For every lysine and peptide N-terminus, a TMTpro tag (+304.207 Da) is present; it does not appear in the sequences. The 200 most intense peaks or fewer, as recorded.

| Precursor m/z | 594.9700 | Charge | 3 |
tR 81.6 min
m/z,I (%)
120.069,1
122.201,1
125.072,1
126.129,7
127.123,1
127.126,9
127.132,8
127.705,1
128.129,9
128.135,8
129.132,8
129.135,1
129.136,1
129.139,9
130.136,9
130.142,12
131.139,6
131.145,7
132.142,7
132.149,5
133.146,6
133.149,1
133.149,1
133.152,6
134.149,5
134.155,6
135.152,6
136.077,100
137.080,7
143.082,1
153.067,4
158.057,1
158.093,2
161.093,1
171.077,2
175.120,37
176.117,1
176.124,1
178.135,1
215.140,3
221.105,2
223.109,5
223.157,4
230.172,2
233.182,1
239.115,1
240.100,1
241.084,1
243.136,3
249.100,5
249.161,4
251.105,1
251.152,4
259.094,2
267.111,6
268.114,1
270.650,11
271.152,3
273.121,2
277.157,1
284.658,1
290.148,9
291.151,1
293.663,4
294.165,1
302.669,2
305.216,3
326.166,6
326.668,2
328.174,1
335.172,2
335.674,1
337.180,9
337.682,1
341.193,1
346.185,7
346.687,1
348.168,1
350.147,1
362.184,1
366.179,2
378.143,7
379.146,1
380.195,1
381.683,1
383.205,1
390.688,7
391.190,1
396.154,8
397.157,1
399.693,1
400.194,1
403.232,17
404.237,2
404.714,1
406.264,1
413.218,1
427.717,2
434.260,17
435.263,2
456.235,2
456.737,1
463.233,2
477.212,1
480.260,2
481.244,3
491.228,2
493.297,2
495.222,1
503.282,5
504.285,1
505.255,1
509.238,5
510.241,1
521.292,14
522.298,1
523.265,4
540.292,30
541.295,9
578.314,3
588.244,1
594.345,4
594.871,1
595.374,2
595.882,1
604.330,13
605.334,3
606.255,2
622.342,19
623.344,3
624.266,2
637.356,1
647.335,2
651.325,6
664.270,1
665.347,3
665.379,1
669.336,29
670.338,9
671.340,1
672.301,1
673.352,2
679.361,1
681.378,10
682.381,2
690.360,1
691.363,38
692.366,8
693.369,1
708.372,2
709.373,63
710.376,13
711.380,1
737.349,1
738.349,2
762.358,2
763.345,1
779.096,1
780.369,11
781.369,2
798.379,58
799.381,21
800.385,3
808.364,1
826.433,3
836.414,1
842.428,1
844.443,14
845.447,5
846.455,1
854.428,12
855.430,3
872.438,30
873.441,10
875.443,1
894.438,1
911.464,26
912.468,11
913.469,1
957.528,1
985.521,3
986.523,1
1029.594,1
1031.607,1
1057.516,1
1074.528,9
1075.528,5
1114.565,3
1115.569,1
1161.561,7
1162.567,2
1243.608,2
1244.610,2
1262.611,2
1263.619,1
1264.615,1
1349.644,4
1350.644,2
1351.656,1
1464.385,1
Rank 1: ESTSYIEEHIDR
Reliability: 99%
Close rivals: none
Mods: only the fixed ones
Formula: C70[13C]7H120N18[15N]2O28
Mass error: +7.0 ppm
Bond coverage: 11 of 11
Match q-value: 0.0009
Source protein: Vacuolar protein sorting-associated protein 33B (Vps33b, P59016)
Protein positions: 378-389
Species: Mus musculus
Peak identities: 136.077 (immonium Y), 709.373 (b(4)), 798.379 (y(6)), 691.363 (b(4)-H2O), 175.120 (y(1)), 872.438 (b(5)), 540.292 (y(4)), 669.336 (y(5)), 911.464 (y(7)), 799.381 (y(6) isotope), 622.342 (b(3)), 434.260 (b(1)), 403.232 (y(3)), 844.443 (a(5)), 521.292 (b(2)), 710.376 (b(4) isotope), 604.330 (b(3)-H2O), 130.142 (tag reporter), 854.428 (b(5)-H2O), 912.468 (y(7) isotope), 780.369 (y(6)-H2O), 270.650 (y(4)++), 873.441 (b(5) isotope), 681.378 (a(4)), 128.129 (tag reporter), 1074.528 (y(8)), 127.126 (tag reporter), 290.148 (y(2)), 130.136 (tag reporter), 541.295 (y(4) isotope), 670.338 (y(5) isotope), 129.139 (tag reporter), 129.132 (tag reporter), 128.135 (tag reporter), 396.154 (int EEH), 127.132 (tag reporter), 692.366 (b(4)-H2O isotope), 390.688 (y(6)-H2O++), 132.142 (tag reporter), 378.143 (int EEH-H2O), 126.129 (tag reporter), 137.080 (immonium Y isotope), 131.145 (tag reporter), 1161.561 (y(9)), 326.166 (y(5)-H2O++), 134.155 (tag reporter), 133.152 (tag reporter), 267.111 (int EH), 131.139 (tag reporter), 133.146 (tag reporter), 135.152 (tag reporter), 651.325 (y(5)-H2O), 249.100 (int EH-H2O), 132.149 (tag reporter), 845.447 (a(5) isotope), 503.282 (b(2)-H2O), 134.149 (tag reporter), 1075.528 (y(8) isotope), 223.109 (int SY-CO), 509.238 (int IEEH), 249.161 (int YI-CO), 523.265 (y(4)-NH3), 223.157 (int HI-CO), 1349.644 (y(11)), 251.152 (int HI), 985.521 (b(6)), 1114.565 (b(7)), 855.430 (b(5)-H2O isotope), 243.136 (int IE), 623.344 (b(3) isotope), 800.385 (y(6) 2nd isotope), 605.334 (b(3)-H2O isotope), 271.152 (y(4)++ isotope), 305.216 (whole tag), 215.140 (int IE-CO), 1162.567 (y(9) isotope), 1350.644 (y(11) isotope), 158.093 (y(1)-NH3), 366.179 (int HID), 493.297 (a(2)), 781.369 (y(6)-H2O isotope), 259.094 (int EE), 1243.608 (b(8)), 435.263 (b(1) isotope), 404.237 (y(3) isotope), 456.235 (y(7)++), 682.381 (a(4) isotope), 273.121 (y(2)-NH3), 335.172 (y(5)++), 1262.611 (y(10)), 1244.610 (b(8) isotope), 326.668 (y(5)-H2O++ isotope), 406.264 (a(1)), 671.340 (y(5) 2nd isotope), 1115.569 (b(7) isotope), 894.438 (y(7)-NH3), 251.105 (int SY), 362.184 (int EHI-H2O), 397.157 (int EEH isotope), 291.151 (y(2) isotope), 1351.656 (y(11) 2nd isotope), 913.469 (y(7) 2nd isotope), 510.241 (int IEEH isotope), 129.136 (tag reporter), 176.124 (y(1) isotope), 127.123 (tag reporter), 129.135 (tag reporter), 399.693 (y(6)++), 986.523 (b(6) isotope), 1263.619 (y(10) isotope), 380.195 (int EHI), 495.222 (int EHID), 522.298 (b(2) isotope), 241.084 (int EE-H2O), 391.190 (y(6)-H2O++ isotope), 239.115 (int EH-CO), 693.369 (b(4)-H2O 2nd isotope), 268.114 (int EH isotope), 456.737 (y(7)++ isotope), 504.285 (b(2)-H2O isotope), 957.528 (a(6)), 1264.615 (y(10) 2nd isotope), 711.380 (b(4) 2nd isotope), 335.674 (y(5)++ isotope), 379.146 (int EEH-H2O isotope), 846.455 (a(5) 2nd isotope), 400.194 (y(6)++ isotope), 133.149 (tag reporter), 133.149 (tag reporter), 277.157 (int YI)

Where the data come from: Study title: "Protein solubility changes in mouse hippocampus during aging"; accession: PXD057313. The biological source of the sample is Mus musculus. Sample details: run type: fraction series; material: hippocampus; fraction: 14. Digestion protease: trypsin. Peptides were fragmented with HCD and the spectra were recorded on Orbitrap Exploris 480.